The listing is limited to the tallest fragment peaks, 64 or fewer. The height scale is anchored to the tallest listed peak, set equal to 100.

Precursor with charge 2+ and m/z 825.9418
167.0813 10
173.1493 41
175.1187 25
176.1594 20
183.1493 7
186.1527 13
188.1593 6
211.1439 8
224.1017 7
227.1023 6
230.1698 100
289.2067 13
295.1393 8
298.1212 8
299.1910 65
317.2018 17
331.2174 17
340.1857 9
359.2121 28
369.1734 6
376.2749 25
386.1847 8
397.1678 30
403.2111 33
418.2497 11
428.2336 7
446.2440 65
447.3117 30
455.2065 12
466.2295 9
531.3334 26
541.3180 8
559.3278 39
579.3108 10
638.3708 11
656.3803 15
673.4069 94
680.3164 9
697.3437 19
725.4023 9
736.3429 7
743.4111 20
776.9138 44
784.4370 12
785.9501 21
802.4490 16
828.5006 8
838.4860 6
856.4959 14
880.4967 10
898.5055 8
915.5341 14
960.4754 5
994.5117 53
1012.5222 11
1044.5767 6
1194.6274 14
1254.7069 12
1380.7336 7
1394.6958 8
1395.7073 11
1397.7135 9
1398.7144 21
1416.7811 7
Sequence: [TMT6plex]-S[Phospho]PLELEPEAK[TMT6plex]
Match confidence: near certain
Mods: a TMT 6/10/11-plex tag on the N-terminus, phosphorylation on S1 and a TMT 6/10/11-plex tag on K10
Mass error: +0.5 ppm
Matched intensity: 38%
From protein: DNA damage-binding protein 2 (DDB2, Q92466)
Observed mass: 1649.869 Da
Order not shown by the fragments: P2-L3, P7-E8
Identified fragments: 230.1698: cleaved tag, 340.1857: internal PLE, 369.1734: a1, 376.2749: y1, 397.1678: b1, 447.3117: y2, 466.2295: a2, 559.3278: y3-NH3, 579.3108: a3, 638.3708: b4-H3PO4, 656.3803: y4-NH3, 673.4069: y4, 736.3429: b4, 784.4370: y5-H2O, 802.4490: y5, 880.4967: b6-H3PO4, 898.5055: y6-NH3, 915.5341: y6, 1044.5767: y7, 1254.7069: y9

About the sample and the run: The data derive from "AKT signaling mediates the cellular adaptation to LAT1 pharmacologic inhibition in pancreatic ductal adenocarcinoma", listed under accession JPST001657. The origin of the sample is Homo sapiens. The enzyme used for digestion was trypsin. The measurements were made on Q Exactive.